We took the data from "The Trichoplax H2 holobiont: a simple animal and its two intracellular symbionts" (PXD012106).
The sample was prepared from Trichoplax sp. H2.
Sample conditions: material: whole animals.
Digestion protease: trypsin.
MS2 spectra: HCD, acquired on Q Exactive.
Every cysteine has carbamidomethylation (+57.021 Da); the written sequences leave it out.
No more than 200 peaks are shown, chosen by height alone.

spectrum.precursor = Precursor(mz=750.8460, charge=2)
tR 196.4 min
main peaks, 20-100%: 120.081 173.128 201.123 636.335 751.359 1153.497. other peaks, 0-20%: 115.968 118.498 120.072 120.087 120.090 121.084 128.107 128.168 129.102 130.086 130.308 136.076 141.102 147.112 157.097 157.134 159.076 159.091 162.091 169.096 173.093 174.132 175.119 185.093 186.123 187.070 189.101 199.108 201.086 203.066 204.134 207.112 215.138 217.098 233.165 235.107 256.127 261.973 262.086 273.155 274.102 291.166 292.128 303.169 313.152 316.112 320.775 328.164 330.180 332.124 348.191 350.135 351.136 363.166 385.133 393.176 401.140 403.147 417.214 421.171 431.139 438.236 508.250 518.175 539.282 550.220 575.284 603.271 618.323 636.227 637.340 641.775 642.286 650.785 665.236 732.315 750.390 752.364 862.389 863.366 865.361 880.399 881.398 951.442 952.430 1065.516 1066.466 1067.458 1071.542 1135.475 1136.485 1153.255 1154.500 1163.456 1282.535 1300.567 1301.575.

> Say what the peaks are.
y1 +K (147.112) | y2 +G (204.134) | y3 +S (291.166) | y4 +F (438.236) | y5 +T (539.282) | y6 +P (636.335) | y8 +ED (880.399) | y9 +A (951.442) | y10 +D (1066.466) | y11 +S (1153.497) | y12 +F (1300.567) | y12^2+ (650.785) | b2 +SI (201.123) | b3 +F (348.191) | b8 (865.361) | y1-H2O (129.102) | y1-NH3 (130.086) | y2-H2O (186.123) | y3-H2O (273.155) | y6-H2O (618.323) | y8-H2O (862.389) | b3-H2O (330.180) | b4-H2O (417.214) | b6-H2O (603.271) | b7-H2O (732.315) | a2 (173.128) | int. DA-CO (159.076) | int. AE-CO (173.093) | int. DA (187.070) | int. PT (199.108) | int. AE (201.086) | int. SD (203.066) | int. FS-CO (207.112) | int. FS-H2O (217.098) | int. FS (235.107) | int. SDA (274.102) | int. FSG (292.128) | int. DAE (316.112) | int. FSD-H2O (332.124) | int. FSD (350.135) | int. TFSG (393.176) | int. SDAE (403.147) | int. FSDA (421.171) | int. DAED (431.139) | immonium F (120.081) | immonium F iso1 (121.084) | a2 iso1 (174.132) | int. FSD iso1 (351.136) | y6 iso1 (637.340) | y8 iso1 (881.398) | y11 iso1 (1154.500) | y12 iso1 (1301.575)

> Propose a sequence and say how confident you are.
SIFSDAEDPTFSGK
Estimated confidence: 99%